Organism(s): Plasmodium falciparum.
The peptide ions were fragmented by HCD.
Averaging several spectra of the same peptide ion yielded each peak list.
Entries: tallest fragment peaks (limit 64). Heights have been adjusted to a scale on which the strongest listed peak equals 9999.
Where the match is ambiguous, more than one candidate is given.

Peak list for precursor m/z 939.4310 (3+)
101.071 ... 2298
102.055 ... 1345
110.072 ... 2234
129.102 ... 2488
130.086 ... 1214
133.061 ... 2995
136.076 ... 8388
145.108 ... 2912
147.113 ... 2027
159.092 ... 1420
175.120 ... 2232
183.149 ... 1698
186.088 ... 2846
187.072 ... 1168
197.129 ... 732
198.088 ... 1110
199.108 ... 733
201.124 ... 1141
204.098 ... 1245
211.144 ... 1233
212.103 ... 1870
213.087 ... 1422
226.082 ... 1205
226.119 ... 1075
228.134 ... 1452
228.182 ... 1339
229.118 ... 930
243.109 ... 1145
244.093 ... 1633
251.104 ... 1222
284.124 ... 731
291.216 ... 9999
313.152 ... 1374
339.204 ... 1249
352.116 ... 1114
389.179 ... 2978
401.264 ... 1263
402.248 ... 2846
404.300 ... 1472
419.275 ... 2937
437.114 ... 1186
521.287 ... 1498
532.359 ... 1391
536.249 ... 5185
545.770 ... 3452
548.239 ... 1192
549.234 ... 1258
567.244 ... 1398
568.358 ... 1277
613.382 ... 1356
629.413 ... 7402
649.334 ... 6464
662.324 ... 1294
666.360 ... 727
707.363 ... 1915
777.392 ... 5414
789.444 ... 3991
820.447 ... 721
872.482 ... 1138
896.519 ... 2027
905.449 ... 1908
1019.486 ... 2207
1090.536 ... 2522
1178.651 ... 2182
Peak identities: 291.216 (y1); 136.076 (Y immonium); 629.413 (y4); 649.334 (b4); 777.392 (b5); 536.249 (b3); 789.444 (y5); 389.179 (b2); 419.275 (y2); 145.108 (cleaved tag); 186.088 (internal NA); 402.248 (y2-NH3); 1090.536 (b8); 101.071 (Q immonium); 1019.486 (b7); 905.449 (b6); 183.149 (internal PL-CO); 532.359 (y3); 102.055 (E immonium); 401.264 (y2-H2O); 339.204 (internal PLQ); 211.144 (internal PL); 243.109 (internal QN); 872.482 (y6-CH4SO)
Top hit: (+144.10)-EDFLQQNAFSDYDYM(+15.99)C(+57.02)PLQK(+144.10) (confidence 0.99)
PTMs: an iTRAQ 4-plex tag on the N-terminus, oxidation on M15, carbamidomethylation on C16 and an iTRAQ 4-plex tag on K20
Backbone bonds with an ion: 12 of 19
Species: Plasmodium falciparum
Order not fixed by the main ion series: E1-D2, F9-M15